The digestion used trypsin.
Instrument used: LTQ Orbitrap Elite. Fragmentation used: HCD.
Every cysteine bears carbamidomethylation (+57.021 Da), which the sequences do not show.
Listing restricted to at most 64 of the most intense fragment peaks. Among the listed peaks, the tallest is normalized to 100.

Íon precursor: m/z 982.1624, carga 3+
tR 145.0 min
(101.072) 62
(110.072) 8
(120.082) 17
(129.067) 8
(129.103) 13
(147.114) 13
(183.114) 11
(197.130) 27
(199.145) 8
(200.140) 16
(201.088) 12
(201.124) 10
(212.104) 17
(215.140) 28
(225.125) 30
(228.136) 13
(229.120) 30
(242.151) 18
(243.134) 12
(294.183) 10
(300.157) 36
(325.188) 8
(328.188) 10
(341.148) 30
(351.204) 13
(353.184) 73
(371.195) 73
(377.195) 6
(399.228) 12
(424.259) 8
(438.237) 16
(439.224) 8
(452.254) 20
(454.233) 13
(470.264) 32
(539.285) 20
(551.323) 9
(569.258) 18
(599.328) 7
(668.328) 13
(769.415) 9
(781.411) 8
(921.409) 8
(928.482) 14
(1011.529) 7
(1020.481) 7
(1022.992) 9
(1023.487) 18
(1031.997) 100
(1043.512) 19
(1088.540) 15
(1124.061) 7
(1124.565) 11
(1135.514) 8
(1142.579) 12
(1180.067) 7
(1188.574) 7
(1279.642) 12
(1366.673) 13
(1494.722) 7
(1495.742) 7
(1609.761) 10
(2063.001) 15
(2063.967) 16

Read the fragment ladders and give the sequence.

The precursor at m/z 982.1624 with charge 3+ has a neutral mass of 2943.465 Da.

From the C-terminus, the y series, with water plus one proton (19.018) as its origin:
y1 147.114: +128.096 = K
y2 294.183: +147.069 = F
y3 351.204: +57.021 = G
y4 438.237: +87.033 = S
y5 539.285: +101.048 = T
y6 668.328: +129.043 = E
y7 781.411: +113.083 = L/I
y8 928.482: +147.071 = F
y9 1043.512: +115.030 = D
y10 1142.579: +99.067 = V
y11 1279.642: +137.063 = H
y12 1366.673: +87.031 = S
y13 1494.722: +128.049 = Q
y14 1609.761: +115.039 = D
y ion 2063.001: +453.240 = an unassigned stretch
Remaining mass between the last y ion and MH+: 881.47 = an unassigned stretch

Beginning at a proton (1.007), read the b ions from the N-terminus:
b2 243.134: +242.127 = possibly E + L/I, or K + N
b3 371.195: +128.061 = Q
b4 470.264: +99.069 = V
b ion 769.415: +299.151 = possibly L/I + W

Across the two ladders, b 769.415 to the complement of y 2063.001: 113.06 = L/I

Partial sequence: <242.127>QV<299.151>L<453.240>DQSHVDFLETSGFK. I and L are not distinguished.

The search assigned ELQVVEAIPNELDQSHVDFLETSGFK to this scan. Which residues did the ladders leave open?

Gap 242.127 -> EL (242.127)
Gap 299.151 -> VEA (299.148)
Gap 453.240 -> PNEL (453.222)
Calculated mass 2943.450 Da; observed 2943.465 Da.

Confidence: 99%
Ions assigned: y1 147.114, y2 294.183, y3 351.204, y4 438.237, y5 539.285, y6 668.328, y7 781.411, y8 928.482, y9 1043.512, y10 1142.579, y11 1279.642, y12 1366.673, y13 1494.722, y14 1609.761, y18 2063.001, y18^2 1031.997, y19^2 1088.540, y20^2 1124.061, y21^2 1188.574, b2 243.134, b3 371.195, b4 470.264, b7 769.415, y1-18 129.103, y10-18 1124.565, y18-18^2 1022.992, y18-17^2 1023.487, y21-17^2 1180.067, b2-18 225.125, b3-18 353.184, b4-18 452.254, b5-18 551.323, a2 215.140, int VV 199.145, int QV-28 200.140, int EA 201.088, int VE-28 201.124, int PN 212.104, int QV 228.136, int VE 229.120, int LQ 242.151, int VEA 300.157, int IPN 325.188, int VVE 328.188, int PNE 341.148, int VVEA 399.228, int IPNE 454.233, int PNELD 569.258, imm(Q) 101.072, imm(H) 110.072, imm(F) 120.082